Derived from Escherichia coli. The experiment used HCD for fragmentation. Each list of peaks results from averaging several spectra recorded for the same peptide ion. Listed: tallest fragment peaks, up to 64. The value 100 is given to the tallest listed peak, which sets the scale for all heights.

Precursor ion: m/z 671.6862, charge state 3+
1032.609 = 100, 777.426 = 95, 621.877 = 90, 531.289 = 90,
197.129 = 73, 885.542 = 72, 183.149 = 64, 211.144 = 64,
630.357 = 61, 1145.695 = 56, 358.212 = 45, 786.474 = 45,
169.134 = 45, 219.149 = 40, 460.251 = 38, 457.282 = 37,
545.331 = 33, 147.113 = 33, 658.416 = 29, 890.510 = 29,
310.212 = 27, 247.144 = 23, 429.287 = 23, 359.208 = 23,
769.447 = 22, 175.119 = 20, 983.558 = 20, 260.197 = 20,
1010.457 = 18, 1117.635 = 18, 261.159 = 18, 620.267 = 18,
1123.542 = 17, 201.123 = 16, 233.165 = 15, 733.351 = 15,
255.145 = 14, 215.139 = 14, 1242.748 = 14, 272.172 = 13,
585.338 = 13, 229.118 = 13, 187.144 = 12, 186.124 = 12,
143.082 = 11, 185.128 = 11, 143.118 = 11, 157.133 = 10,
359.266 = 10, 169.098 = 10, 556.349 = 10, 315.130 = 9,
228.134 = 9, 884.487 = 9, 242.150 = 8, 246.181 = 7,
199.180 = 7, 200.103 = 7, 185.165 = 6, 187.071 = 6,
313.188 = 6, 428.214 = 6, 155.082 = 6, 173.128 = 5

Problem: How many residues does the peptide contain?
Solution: Residue count: 20.

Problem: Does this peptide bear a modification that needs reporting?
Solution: Modifications to report: none.

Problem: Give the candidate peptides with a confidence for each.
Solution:
* AAYDAGAIYGGLIFVATSPR - confident

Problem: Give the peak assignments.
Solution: 143.082: b2+; 175.119: y1+; 200.103: int. AGA; 228.134: int. GGL; 242.150: int. GAI; 255.145: y2-NH3+; 272.172: y2+; 313.188: int. AGAI; 315.130: int. DAGA; 359.208: y3+; 460.251: y4+; 531.289: y5+; 620.267: b7+; 630.357: y6+; 733.351: b8+; 777.426: y7+; 890.510: y8+; 1010.457: b11+; 1117.635: y11+; 1123.542: b12+

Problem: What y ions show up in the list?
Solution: y1, y2, y3, y4, y5, y6, y7, y8 and y11.

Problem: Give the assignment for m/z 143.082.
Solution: m/z 143.082 is assigned as b2+, that is, the first 2 residues (AA), charge 1+.

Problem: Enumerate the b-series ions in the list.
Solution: b2, b7, b8, b11 and b12.